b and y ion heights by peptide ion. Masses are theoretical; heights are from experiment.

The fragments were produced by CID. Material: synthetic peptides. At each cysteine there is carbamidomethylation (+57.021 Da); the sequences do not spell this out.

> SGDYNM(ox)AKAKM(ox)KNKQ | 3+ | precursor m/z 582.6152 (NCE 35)
(260.088 22) "b3"
(332.676 6) "y5(2+)"
(432.242 11) "y7(2+)"
(496.289 67) "y8(2+)"
(531.808 33) "y9(2+)"
(541.750 11) "b10(2+)"
(605.326 17) "y10(2+)"
(662.347 61) "y11(2+)"
(664.345 11) "y5"
(736.337 11) "b13(2+)"
(743.879 78) "y12(2+)"
(792.440 11) "y6"
(800.385 100) "b14(2+)"
(801.392 78) "y13(2+)"
(829.903 22) "y14(2+)"

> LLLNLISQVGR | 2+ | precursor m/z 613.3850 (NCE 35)
(175.119 2) "y1"
(227.175 15) "b2"
(232.140 22) "y2"
(331.209 28) "y3"
(340.259 8) "b3"
(443.759 1) "y8(2+)"
(454.302 21) "b4"
(459.267 24) "y4"
(500.301 33) "y9(2+)"
(546.299 100) "y5"
(556.843 6) "y10(2+)"
(567.386 44) "b5"
(659.383 87) "y6"
(680.471 32) "b6"
(767.503 5) "b7"
(772.468 19) "y7"
(886.510 34) "y8"
(895.561 11) "b8"
(994.630 24) "b9"
(999.595 30) "y9"
(1051.651 7) "b10"

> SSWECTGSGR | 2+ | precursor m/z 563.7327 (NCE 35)
(175.071 2) "b2"
(232.140 3) "y2"
(319.172 4) "y3"
(361.151 5) "b3"
(376.194 15) "y4"
(477.242 100) "y5"
(490.193 12) "b4"
(520.217 7) "y9(2+)"
(637.272 35) "y6"
(650.224 4) "b5"
(751.272 4) "b6"
(766.315 29) "y7"
(808.293 2) "b7"
(895.325 2) "b8"
(952.346 8) "b9"

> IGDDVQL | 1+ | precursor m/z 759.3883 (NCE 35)
(260.160 11) "y2"
(286.140 4) "b3"
(359.229 13) "y3"
(401.167 15) "b4"
(474.256 2) "y4"
(500.235 62) "b5"
(589.283 1) "y5"
(628.294 100) "b6"
(646.304 14) "y6"

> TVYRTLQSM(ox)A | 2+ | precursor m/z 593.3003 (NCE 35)
(201.123 11) "b2"
(237.090 12) "y2"
(324.122 46) "y3"
(364.187 4) "b3"
(452.181 25) "y4"
(475.259 13) "b8(2+)"
(493.242 24) "y8(2+)"
(520.288 29) "b4"
(548.776 54) "b9(2+)"
(565.265 10) "y5"
(621.336 6) "b5"
(666.313 19) "y6"
(734.420 45) "b6"
(822.414 7) "y7"
(862.478 100) "b7"
(949.510 16) "b8"
(985.477 49) "y8"